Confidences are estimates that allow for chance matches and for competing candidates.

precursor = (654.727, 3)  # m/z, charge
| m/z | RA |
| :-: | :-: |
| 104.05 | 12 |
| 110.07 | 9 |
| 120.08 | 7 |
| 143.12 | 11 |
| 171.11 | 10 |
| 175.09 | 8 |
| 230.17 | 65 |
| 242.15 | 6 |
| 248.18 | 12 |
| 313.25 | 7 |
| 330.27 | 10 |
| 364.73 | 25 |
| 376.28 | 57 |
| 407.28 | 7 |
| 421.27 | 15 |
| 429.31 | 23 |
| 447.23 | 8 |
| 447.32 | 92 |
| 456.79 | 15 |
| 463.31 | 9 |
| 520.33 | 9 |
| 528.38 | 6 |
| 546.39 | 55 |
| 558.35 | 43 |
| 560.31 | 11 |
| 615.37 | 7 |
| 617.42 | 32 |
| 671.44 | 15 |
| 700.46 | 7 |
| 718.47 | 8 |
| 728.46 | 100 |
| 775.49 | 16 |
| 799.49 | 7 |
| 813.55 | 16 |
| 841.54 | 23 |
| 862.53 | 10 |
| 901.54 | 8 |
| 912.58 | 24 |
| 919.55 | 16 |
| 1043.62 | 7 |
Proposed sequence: K[TMT6plex]AEIGIAMGSGTAVAK[TMT6plex] (0.95)
Mods: a TMT 6/10/11-plex tag on K1 and a TMT 6/10/11-plex tag on K16; Matched intensity: 88%; Stretches of unproven order: K1-A2
Fragment matches:
376.28,y1
447.32,y2
546.39,y3
617.42,y4
718.47,y5
775.49,y6
862.53,y7
919.55,y8
429.31,b2
558.35,b3
671.44,b4
728.46,b5
364.73,b5++
841.54,b6
421.27,b6++
912.58,b7
456.79,b7++
1043.62,b8
528.38,y3-H2O
700.46,y5-H2O
901.54,y8-H2O
330.27,a1
813.55,a6
143.12,IG-CO internal
171.11,IG internal
242.15,GIA internal
104.05,immonium M
230.17,whole tag

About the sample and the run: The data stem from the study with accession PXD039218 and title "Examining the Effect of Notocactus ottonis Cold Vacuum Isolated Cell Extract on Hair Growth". enzyme=trypsin. Run on Q Exactive, fragmented with HCD.